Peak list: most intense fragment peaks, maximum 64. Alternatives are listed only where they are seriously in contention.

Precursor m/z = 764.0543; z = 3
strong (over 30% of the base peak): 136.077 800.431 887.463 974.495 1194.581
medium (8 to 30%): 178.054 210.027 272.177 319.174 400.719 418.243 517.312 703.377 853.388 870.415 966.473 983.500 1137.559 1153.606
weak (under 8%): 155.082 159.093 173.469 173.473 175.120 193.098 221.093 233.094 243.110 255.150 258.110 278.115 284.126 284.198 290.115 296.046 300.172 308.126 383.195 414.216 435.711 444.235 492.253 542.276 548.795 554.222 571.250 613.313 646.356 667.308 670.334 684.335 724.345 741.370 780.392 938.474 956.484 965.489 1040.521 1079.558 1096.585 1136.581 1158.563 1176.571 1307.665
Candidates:
#1 WINQAGAEILGYSSPGEVVGSR - very strong, 99%
Mods: none
Calculated monoisotopic mass: 2289.1390 Da
Mass error: +0.9 ppm
Protein: histidine kinase (KsCSTR_14580, Q1Q1C9)
Residues: 159-180
Observed mass: 2289.141 Da
Stretches of unproven order: W1-I2, G20-S21
Matched peaks: 175.120 (y1+), 319.174 (y3+), 418.243 (y4+), 517.312 (y5+), 646.356 (y6+), 703.377 (y7+), 800.431 (y8+), 400.719 (y8++), 887.463 (y9+), 444.235 (y9++), 974.495 (y10+), 1137.559 (y11+), 1194.581 (y12+), 1307.665 (y13+), 300.172 (b2+), 414.216 (b3+), 542.276 (b4+), 613.313 (b5+), 670.334 (b6+), 741.370 (b7+), 870.415 (b8+), 983.500 (b9+), 1096.585 (b10+), 1153.606 (b11+), 956.484 (y10-H2O+), 1176.571 (y12-H2O+), 724.345 (b7-NH3+), 853.388 (b8-NH3+), 965.489 (b9-H2O+), 966.473 (b9-NH3+), 1079.558 (b10-NH3+), 1136.581 (b11-NH3+), 272.177 (a2+), 155.082 (int(PG)), 193.098 (int(GY-CO)), 221.093 (int(GY)), 243.110 (int(NQ)), 258.110 (int(GAE)), 284.126 (int(PGE)), 284.198 (int(ILG)), 290.115 (int(GYS-H2O)), 308.126 (int(GYS)), 383.195 (int(PGEV)), 136.077 (immonium Y), 159.093 (immonium W)

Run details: Sampled organism(s): Candidatus Kuenenia stuttgartensis. Experimental condition: run type: fraction series; strain: CSTR1; material: cell extract; extract: size exclusion fraction F3 (0.5 mL); fraction: F3. Digestion of the proteins employed trypsin. Note that the data were acquired on Orbitrap Fusion with HCD fragmentation.